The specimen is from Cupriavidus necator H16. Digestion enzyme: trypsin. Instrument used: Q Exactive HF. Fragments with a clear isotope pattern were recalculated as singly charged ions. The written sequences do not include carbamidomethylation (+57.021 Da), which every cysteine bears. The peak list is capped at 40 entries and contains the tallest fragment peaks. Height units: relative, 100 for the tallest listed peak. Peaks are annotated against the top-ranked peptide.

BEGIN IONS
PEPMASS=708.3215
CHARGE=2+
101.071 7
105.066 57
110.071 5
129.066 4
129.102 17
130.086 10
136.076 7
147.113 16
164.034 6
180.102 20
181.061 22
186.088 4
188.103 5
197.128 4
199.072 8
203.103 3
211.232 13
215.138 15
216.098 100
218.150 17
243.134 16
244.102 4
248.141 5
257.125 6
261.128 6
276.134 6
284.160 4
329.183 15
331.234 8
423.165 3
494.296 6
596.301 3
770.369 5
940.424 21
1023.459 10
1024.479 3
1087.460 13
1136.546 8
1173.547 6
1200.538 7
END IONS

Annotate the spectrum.
y1 at 147.11, y2 at 218.15, y3 at 331.23, y4 at 494.30, y8 at 940.42, y9 at 1087.46, y10 at 1200.54, b2 at 216.10, b3 at 329.18, y1-H2O at 129.10, y1-NH3 at 130.09, y9-CH4SO at 1023.46, y10-CH4SO at 1136.55, b2-NH3 at 199.07, a2 at 188.10, int(IM[Oxidation]) at 261.13, imm Q at 101.07, imm Y at 136.08

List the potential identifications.
1. SQIM[Oxidation]SEDDYLAK	almost certain

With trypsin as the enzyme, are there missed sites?
There are none.

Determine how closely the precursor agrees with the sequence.
Using the theoretical m/z of 708.3216, one obtains an error of -0.1 ppm.

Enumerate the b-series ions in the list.
b2 and b3.